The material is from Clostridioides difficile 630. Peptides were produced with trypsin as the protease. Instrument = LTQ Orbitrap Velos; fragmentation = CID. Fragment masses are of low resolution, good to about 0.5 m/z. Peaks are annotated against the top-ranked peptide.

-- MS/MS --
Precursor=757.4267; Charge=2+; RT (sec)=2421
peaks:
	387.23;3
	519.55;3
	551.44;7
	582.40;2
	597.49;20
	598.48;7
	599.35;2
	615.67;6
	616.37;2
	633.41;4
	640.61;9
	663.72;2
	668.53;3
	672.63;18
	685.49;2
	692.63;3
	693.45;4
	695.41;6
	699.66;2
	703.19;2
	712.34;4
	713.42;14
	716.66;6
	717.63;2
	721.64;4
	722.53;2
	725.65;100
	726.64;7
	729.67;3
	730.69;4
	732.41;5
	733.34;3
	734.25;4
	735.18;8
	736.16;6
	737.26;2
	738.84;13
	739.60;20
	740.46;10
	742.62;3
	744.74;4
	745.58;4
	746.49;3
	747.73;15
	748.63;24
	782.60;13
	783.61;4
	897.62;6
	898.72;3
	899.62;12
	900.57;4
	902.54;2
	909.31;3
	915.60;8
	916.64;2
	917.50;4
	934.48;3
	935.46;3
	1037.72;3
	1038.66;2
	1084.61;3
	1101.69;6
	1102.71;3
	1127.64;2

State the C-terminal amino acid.
Residue: arginine (R).

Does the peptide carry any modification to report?
Yes. Modification(s): oxidation on M6.

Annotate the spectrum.
y5: 597.49
y6 +K: 725.65
y7 +G: 782.60
y8 +D: 897.62
y10 +GM[Oxidation]: 1101.69
y12(2+) +LE: 672.63
b7: 732.41
b9 +GK: 917.50
b11 +PI: 1127.64
y10-NH3: 1084.61
b9-H2O: 899.62
parent-H2O(2+): 748.63
y5 M+1: 598.48
y6 M+1: 726.64
y7 M+1: 783.61
y8 M+1: 898.72
y10 M+1: 1102.71

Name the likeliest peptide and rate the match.
AVLEGM[Oxidation]DGKPIVIR - 99%